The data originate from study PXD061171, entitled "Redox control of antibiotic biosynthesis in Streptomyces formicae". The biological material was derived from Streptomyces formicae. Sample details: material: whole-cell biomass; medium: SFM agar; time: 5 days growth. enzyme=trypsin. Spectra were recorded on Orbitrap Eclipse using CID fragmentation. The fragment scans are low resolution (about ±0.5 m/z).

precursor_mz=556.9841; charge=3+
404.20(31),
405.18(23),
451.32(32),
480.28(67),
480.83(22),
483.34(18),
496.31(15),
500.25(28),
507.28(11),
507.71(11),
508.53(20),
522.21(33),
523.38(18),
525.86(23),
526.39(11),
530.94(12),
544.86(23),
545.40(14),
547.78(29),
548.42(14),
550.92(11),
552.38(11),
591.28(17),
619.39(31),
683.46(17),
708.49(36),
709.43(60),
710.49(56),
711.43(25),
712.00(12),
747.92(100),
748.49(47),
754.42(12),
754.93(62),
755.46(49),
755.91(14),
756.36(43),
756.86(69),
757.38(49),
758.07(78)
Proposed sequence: [+304.2071]-YLELARPFAER
Assignment confidence: confident, 98%
PTMs: a TMTpro tag on the N-terminus; Chemical formula: C71[13C]7H122N18[15N]2O20; Theoretical neutral mass: 1667.9320 Da; Backbone bonds with an ion: 6 of 10; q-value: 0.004; Protein match: glucarate dehydratase (KY5_2660c, A0A291Q806); Organism: Streptomyces formicae
Ion assignments: 480.28 = y8^2 | 522.21 = y4 | 525.86 = b6^2 | 544.86 = y9^2 | 619.39 = y5 | 683.46 = b9^2 | 747.92 = b10^2